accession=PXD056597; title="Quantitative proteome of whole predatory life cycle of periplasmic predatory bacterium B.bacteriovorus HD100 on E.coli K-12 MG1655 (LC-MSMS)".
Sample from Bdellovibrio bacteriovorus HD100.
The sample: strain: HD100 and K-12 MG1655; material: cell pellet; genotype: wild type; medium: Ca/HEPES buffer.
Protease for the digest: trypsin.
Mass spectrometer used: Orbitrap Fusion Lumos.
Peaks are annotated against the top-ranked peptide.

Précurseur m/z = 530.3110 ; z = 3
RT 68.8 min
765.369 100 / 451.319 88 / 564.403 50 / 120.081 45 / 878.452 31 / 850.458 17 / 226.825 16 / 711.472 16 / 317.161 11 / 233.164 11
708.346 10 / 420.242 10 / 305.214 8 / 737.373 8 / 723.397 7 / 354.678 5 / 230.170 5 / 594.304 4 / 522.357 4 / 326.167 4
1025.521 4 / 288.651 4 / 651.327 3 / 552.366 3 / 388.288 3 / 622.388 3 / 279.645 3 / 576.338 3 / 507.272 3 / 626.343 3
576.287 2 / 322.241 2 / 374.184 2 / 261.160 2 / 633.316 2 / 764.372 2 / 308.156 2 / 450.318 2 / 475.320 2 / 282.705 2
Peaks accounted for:
immonium F	120.081
LF-CO internal	233.164
LF internal	261.160
y2^2	282.705
whole tag	305.214
b1	420.242
y1	451.319
b2	507.272
y2	564.403
y9-H2O^2	576.338
b3	594.304
b4-H2O	633.316
b4	651.327
b5	708.346
y3	711.472
a6	737.373
b6	765.369
a7	850.458
b7	878.452
b8	1025.521
Suggested sequence: [TMTpro]-DSSGGGLFLK[TMTpro] (very strong, 99%)
Monoisotopic mass: 1587.9118 Da
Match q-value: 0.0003
Protein's organism: Bdellovibrio bacteriovorus
Neutral mass: 1587.911 Da
Stretches of unproven order: none